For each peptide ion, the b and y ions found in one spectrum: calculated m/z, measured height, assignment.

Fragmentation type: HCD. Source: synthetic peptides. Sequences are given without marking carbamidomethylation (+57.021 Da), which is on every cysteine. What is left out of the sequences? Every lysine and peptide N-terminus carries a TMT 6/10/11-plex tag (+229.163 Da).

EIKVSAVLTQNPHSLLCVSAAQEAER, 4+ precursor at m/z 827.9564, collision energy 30
'175.119': 222 (y1)
'359.213': 111 (b1)
'375.199': 111 (y3)
'464.815': 111 (b4 2+)
'504.241': 111 (y4)
'508.331': 111 (b5 2+)
'543.850': 222 (b6 2+)
'593.384': 444 (b7 2+)
'626.040': 444 (b13 3+)
'649.926': 333 (b8 2+)
'655.051': 667 (b14 3+)
'692.745': 333 (b15 3+)
'700.450': 222 (b9 2+)
'703.337': 333 (y6)
'730.440': 444 (b16 3+)
'764.479': 333 (b10 2+)
'783.784': 111 (b17 3+)
'821.501': 778 (b11 2+)
'834.412': 333 (y15 2+)
'861.406': 778 (y8)
'960.474': 556 (y9)
'1120.505': 1000 (y10)
'1233.589': 556 (y11)
'1346.673': 333 (y12)
'1433.705': 444 (y13)

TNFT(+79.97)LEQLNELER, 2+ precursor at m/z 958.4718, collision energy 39
'175.119': 1000 (y1)
'304.162': 110 (y2)
'331.218': 510 (b1)
'417.246': 360 (y3)
'445.261': 590 (b2)
'546.288': 130 (y4)
'592.329': 240 (b3)
'660.331': 170 (y5)
'773.415': 140 (y6)
'901.474': 450 (y7)
'1030.516': 200 (y8)
'1143.600': 340 (y9)
'1471.683': 40 (y11)

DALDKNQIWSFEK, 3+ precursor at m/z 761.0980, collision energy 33
'345.197': 423 (b1)
'376.276': 461 (y1)
'416.234': 192 (b2)
'501.305': 115 (b5 2+)
'505.318': 231 (y2)
'529.318': 115 (b3)
'558.327': 269 (b6 2+)
'622.356': 1000 (b7 2+)
'644.345': 500 (b4)
'652.387': 231 (y3)
'678.898': 577 (b8 2+)
'739.419': 500 (y4)
'771.938': 192 (b9 2+)
'815.454': 115 (b10 2+)
'819.474': 308 (y9 2+)
'876.988': 38 (y10 2+)
'925.498': 423 (y5)
'953.509': 77 (b12 2+)
'969.048': 77 (y12 2+)
'1038.582': 77 (y6)

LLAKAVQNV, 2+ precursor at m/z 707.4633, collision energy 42
'118.086': 20 (y1)
'232.129': 70 (y2)
'343.254': 1000 (b1)
'360.188': 20 (y3)
'442.820': 520 (b4 2+)
'456.338': 540 (b2)
'478.339': 620 (b5 2+)
'527.375': 350 (b3)
'527.873': 340 (b6 2+)
'591.902': 190 (b7 2+)
'648.924': 80 (b8 2+)
'884.633': 60 (b4)
'887.551': 50 (y6)
'958.588': 50 (y7)
'1054.739': 20 (b6)
'1071.672': 50 (y8)

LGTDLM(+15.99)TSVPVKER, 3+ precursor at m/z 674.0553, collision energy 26
'175.119': 360 (y1)
'343.254': 220 (b1)
'429.274': 520 (y5 2+)
'478.808': 100 (y6 2+)
'522.324': 180 (y7 2+)
'572.848': 100 (y8 2+)
'616.350': 860 (b4)
'702.908': 1000 (y10 2+)
'729.434': 270 (b5)
'760.421': 60 (y11 2+)
'810.945': 50 (y12 2+)
'839.456': 350 (y13 2+)
'857.541': 970 (y5)
'876.470': 140 (b6)
'923.523': 630 (b13 2+)
'956.609': 90 (y6)
'977.518': 50 (b7)
'1064.550': 80 (b8)
'1163.618': 150 (b9)

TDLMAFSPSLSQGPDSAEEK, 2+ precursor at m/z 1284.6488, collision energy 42
'331.218': 110 (b1)
'376.276': 240 (y1)
'446.245': 1000 (b2)
'505.318': 160 (y2)
'559.329': 460 (b3)
'634.361': 80 (y3)
'690.369': 430 (b4)
'705.398': 50 (y4)
'761.406': 340 (b5)
'792.430': 130 (y5)
'908.475': 100 (b6)
'995.507': 60 (b7)
'1004.510': 40 (y7)
'1061.531': 70 (y8)
'1276.622': 10 (y10)

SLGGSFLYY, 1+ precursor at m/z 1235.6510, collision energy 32
'317.202': 230 (b1)
'345.145': 20 (y2)
'430.286': 210 (b2)
'487.308': 180 (b3)
'544.329': 200 (b4)
'631.361': 570 (b5)
'778.430': 1000 (b6)
'891.514': 950 (b7)
'1054.577': 390 (b8)

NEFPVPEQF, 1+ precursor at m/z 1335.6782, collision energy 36
'166.086': 20 (y1)
'294.145': 50 (y2)
'344.213': 280 (b1)
'473.256': 1000 (b2)
'520.240': 110 (y4)
'620.324': 850 (b3)
'717.377': 490 (b4)
'816.445': 190 (b5)
'1042.541': 20 (b7)

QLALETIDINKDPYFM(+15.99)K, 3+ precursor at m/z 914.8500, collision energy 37
'120.081': 11 (immonium F)
'358.229': 655 (b1)
'376.276': 322 (y1)
'471.313': 471 (b2)
'523.311': 46 (y2)
'542.350': 494 (b3)
'655.434': 402 (b4)
'670.380': 69 (y3)
'758.915': 23 (y8 2+)
'784.477': 356 (b5)
'815.457': 161 (y9 2+)
'833.443': 11 (y4)
'849.514': 138 (b11 2+)
'885.524': 195 (b6)
'907.027': 1000 (b12 2+)
'929.513': 23 (y11 2+)
'930.496': 241 (y5)
'955.554': 23 (b13 2+)
'980.037': 23 (y12 2+)
'998.608': 69 (b7)
'1037.085': 80 (b14 2+)
'1044.558': 23 (y13 2+)
'1045.523': 23 (y6)
'1101.100': 11 (y14 2+)
'1110.620': 46 (b15 2+)
'1113.635': 356 (b8)
'1136.619': 23 (y15 2+)
'1184.137': 23 (b16 2+)
'1193.161': 23 (y16 2+)
'1226.719': 69 (b9)
'1340.762': 57 (b10)
'1516.823': 11 (y8)
'1813.047': 23 (b12)

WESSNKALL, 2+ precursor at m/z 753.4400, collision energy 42
'132.102': 30 (y1)
'416.250': 870 (b1)
'545.292': 1000 (b2)
'595.832': 690 (b6 2+)
'631.351': 510 (b7 2+)
'632.324': 460 (b3)
'673.481': 210 (y4)
'687.893': 140 (b8 2+)
'719.356': 280 (b4)
'787.524': 150 (y5)
'833.399': 400 (b5)
'874.556': 120 (y6)
'961.588': 190 (y7)
'1090.631': 210 (y8)
'1190.657': 110 (b6)

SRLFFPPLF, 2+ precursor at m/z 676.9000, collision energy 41
'166.086': 40 (y1)
'279.170': 50 (y2)
'317.202': 10 (b1)
'367.232': 180 (b4 2+)
'376.223': 120 (y3)
'440.766': 320 (b5 2+)
'473.276': 290 (y4)
'489.292': 1000 (b6 2+)
'537.819': 330 (b7 2+)
'586.387': 40 (b3)
'594.361': 40 (b8 2+)
'733.456': 100 (b4)
'880.524': 180 (b5)

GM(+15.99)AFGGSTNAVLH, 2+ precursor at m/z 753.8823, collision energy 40
'156.077': 1000 (y1)
'269.161': 220 (y2)
'287.192': 40 (b1)
'368.229': 10 (y3)
'434.227': 30 (b2)
'505.264': 70 (b3)
'652.333': 70 (b4)
'709.354': 40 (b5)
'766.376': 70 (b6)
'853.408': 30 (b7)
'954.455': 20 (b8)
'1068.498': 30 (b9)
'1139.535': 20 (b10)